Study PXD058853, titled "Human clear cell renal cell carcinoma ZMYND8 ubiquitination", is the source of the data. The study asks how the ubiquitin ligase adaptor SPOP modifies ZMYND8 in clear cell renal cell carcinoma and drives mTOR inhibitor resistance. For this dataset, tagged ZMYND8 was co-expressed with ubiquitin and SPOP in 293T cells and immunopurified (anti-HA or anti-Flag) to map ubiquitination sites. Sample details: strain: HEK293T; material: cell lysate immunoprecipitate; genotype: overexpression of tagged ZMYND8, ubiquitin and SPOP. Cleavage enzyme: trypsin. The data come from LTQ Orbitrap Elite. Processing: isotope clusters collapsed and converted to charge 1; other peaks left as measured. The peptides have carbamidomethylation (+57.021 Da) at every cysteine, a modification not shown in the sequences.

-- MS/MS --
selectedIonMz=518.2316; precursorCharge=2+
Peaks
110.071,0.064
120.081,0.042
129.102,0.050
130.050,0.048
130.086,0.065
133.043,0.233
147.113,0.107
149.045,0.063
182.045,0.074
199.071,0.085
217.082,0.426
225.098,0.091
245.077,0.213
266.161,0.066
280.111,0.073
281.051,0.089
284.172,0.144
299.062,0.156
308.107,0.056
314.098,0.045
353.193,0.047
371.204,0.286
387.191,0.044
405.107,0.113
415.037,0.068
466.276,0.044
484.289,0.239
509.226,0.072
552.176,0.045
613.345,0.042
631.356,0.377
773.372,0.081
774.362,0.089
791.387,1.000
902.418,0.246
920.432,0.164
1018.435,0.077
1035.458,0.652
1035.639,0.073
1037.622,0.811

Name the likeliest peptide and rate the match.
  N(+0.98)ECFLSHK 0.99

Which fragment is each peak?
{"147.113": "y1", "284.172": "y2", "371.204": "y3", "484.289": "y4", "631.356": "y5", "791.387": "y6", "920.432": "y7", "245.077": "b2", "405.107": "b3", "552.176": "b4", "129.102": "y1-H2O", "130.086": "y1-NH3", "266.161": "y2-H2O", "353.193": "y3-H2O", "466.276": "y4-H2O", "613.345": "y5-H2O", "773.372": "y6-H2O", "774.362": "y6-NH3", "387.191": "y6-H2O^2", "902.418": "y7-H2O", "217.082": "a2", "509.226": "precursor-H2O^2", "1035.458": "precursor", "225.098": "internal-SH", "280.111": "internal-CF-CO", "308.107": "internal-CF", "110.071": "H immonium", "120.081": "F immonium", "133.043": "C(cam) immonium"}

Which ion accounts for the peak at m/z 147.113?
The peak at m/z 147.113 comes from y1, that is, the last residue (K), charge 1+.